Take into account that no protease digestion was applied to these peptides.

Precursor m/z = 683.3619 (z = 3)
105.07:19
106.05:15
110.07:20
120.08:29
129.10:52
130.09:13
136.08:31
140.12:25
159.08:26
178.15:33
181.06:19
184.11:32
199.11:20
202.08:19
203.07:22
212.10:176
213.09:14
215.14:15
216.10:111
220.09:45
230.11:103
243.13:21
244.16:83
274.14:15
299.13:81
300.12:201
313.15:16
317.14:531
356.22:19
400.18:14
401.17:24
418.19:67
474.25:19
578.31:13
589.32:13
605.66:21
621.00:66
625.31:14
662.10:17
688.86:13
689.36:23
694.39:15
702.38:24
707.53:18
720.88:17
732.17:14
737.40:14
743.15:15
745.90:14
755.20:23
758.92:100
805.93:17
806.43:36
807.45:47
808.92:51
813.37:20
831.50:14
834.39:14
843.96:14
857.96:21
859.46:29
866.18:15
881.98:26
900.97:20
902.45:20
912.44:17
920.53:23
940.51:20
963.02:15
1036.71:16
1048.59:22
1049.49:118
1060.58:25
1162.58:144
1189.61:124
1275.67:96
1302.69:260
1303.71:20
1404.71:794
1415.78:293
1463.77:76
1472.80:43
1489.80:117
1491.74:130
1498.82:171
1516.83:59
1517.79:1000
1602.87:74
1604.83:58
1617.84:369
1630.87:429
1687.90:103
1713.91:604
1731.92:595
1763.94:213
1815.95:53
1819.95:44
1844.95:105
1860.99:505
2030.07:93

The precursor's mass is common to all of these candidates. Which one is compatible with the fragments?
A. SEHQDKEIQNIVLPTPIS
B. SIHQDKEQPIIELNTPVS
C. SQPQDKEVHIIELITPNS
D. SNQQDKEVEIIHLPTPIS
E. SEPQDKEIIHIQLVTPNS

Answer: C
Per candidate, the matched b and y ions number 1 for A, 1 for B, 14 for C, 2 for D and 6 for E.

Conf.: very high
Marked peaks: {"y1+": 106.05, "Imm-H": 110.07, "internal PN-CO": 184.11, "internal TP": 199.11, "y2-H2O+": 202.08, "y2-NH3+": 203.07, "internal PN": 212.10, "internal IT": 215.14, "b2+": 216.10, "y2+": 220.09, "internal IE": 243.13, "y3-H2O+": 299.13, "y3-NH3+": 300.12, "b3+": 313.15, "y3+": 317.14, "internal IIE": 356.22, "y4-H2O+": 400.18, "y4-NH3+": 401.17, "y4+": 418.19, "b7+": 813.37, "b15-NH3++": 857.96, "y15-H2O++": 859.46, "b8+": 912.44, "b10+": 1162.58, "b11+": 1275.67, "b12+": 1404.71, "a13+": 1489.80, "b13+": 1517.79, "b14+": 1630.87, "b15-H2O+": 1713.91, "b15+": 1731.92, "y16-NH3+": 1815.95}